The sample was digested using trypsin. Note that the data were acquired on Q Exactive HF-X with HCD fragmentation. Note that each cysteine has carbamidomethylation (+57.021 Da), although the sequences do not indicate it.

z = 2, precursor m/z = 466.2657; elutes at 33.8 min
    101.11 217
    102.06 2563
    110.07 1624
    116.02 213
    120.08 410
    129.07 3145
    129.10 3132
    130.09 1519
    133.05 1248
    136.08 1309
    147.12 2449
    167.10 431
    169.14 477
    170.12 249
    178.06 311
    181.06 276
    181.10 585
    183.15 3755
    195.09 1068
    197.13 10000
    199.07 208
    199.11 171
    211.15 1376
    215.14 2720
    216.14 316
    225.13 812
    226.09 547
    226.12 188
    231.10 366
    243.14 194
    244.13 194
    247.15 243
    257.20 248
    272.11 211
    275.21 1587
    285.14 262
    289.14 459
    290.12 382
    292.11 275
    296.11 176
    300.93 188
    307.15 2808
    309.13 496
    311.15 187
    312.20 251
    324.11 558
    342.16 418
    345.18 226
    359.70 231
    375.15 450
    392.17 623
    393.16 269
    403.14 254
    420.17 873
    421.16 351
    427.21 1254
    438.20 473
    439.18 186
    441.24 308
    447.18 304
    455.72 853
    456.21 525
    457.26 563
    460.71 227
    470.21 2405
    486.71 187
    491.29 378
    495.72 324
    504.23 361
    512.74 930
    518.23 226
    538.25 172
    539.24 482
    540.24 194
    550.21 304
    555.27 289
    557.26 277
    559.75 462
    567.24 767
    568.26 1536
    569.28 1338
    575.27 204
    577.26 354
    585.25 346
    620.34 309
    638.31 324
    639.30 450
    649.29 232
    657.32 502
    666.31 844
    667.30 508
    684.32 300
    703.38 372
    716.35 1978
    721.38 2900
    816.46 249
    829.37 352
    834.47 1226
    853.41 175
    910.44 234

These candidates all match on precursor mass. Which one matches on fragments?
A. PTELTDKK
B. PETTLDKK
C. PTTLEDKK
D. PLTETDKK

D, PLTETDKK.

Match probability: 99%
Fragment matches:
a(2)	183.15
y(1)-H2O	129.10
y(6)	721.38
imm E	102.06
y(1)	147.12
y(2)	275.21
y(1)-NH3	130.09
b(2)	211.15
y(7)	834.47
p-H2O 2+	457.26
b(6)	657.32
b(6)-H2O	639.30
y(4)	491.29
y(6)-H2O	703.38
y(5)	620.34
b(4)	441.24
TETD internal	447.18
b(3)	312.20
y(7)-H2O	816.46
y(2)-H2O	257.20
TDK internal	345.18
imm K	101.11